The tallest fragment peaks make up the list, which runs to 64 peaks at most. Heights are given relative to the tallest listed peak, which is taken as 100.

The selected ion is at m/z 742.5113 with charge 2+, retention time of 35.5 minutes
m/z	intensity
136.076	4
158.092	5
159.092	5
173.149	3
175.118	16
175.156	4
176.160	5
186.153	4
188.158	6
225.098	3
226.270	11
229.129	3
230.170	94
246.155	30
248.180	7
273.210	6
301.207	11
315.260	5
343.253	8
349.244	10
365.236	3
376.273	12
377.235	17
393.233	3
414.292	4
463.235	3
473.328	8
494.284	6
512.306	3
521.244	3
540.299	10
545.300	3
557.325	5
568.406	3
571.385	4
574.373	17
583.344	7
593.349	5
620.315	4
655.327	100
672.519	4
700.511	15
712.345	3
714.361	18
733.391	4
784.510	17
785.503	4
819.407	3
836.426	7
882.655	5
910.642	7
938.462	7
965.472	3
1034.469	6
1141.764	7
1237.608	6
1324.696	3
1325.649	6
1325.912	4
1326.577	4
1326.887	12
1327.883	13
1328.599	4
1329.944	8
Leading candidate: (+229.16)-IK(+229.16)PLPTK(+229.16) [favoured, 80%] / anything else [outside chance, 20%]
Peak identities: cleaved tag at 230.170, a(1) at 315.260, b(1) at 343.253, y(1) at 376.273, y(6)(2+) at 571.385, y(3) at 574.373, a(2) at 672.519, b(2) at 700.511, y(5) at 784.510, a(4) at 882.655, b(4) at 910.642, y(6) at 1141.764

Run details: organism=Homo sapiens. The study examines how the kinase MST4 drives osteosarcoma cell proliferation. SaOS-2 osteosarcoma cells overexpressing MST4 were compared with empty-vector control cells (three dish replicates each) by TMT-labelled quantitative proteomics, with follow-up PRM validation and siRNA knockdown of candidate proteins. Sample details: strain: SaOS-2; material: osteosarcoma cells; tmt mix: MST4 overexpression and empty vector control, three replicates each. The peptides come from proteins digested with trypsin. Fragment spectra were generated by HCD and measured on Orbitrap Fusion.